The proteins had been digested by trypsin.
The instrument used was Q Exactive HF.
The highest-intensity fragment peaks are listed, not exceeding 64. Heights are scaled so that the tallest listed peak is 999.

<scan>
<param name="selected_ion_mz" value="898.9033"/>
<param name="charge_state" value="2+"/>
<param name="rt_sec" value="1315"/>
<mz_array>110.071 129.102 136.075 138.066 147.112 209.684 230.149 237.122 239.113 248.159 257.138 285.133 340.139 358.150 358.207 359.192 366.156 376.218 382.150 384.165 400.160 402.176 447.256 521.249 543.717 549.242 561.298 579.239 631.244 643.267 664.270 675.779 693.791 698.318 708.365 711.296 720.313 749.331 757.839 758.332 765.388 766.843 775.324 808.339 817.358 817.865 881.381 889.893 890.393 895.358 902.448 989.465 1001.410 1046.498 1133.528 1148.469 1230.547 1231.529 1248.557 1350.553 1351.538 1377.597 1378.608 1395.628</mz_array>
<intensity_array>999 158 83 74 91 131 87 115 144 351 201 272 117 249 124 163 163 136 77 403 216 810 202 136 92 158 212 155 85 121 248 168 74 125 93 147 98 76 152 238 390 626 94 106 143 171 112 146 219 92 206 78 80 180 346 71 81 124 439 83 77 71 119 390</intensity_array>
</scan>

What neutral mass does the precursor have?
The neutral mass is 1795.792 Da, from (m/z − 1.00728) × 2.

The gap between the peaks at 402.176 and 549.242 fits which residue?
Gap: 147.066 | Match: phenylalanine (F) | Residue mass: 147.068

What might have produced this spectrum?
1) YTHFDSGSHGFNAQTK	99%

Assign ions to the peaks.
imm H 110.071 | y1-H2O 129.102 | imm Y 136.075 | y1 147.112 | y2-H2O 230.149 | a2 237.122 | int. TH 239.113 | y2 248.159 | int. HF-CO 257.138 | int. HF 285.133 | y3-H2O 358.207 | y3-NH3 359.192 | y3 376.218 | b3-H2O 384.165 | int. HFD 400.160 | b3 402.176 | y4 447.256 | a4 521.249 | b4 549.242 | y5 561.298 | b5 664.270 | b12^2 675.779 | y13^2 698.318 | y6 708.365 | b13^2 711.296 | y14-H2O^2 757.839 | y14-NH3^2 758.332 | y7 765.388 | y14^2 766.843 | b14^2 775.324 | y15^2 817.358 | y15^2 M+1 817.865 | parent-H2O^2 889.893 | parent-NH3^2 890.393 | b8 895.358 | y8 902.448 | y9 989.465 | y10 1046.498 | y11 1133.528 | y12-H2O 1230.547 | y12-NH3 1231.529 | y12 1248.557 | b12 1350.553 | y13-H2O 1377.597 | y13-NH3 1378.608 | y13 1395.628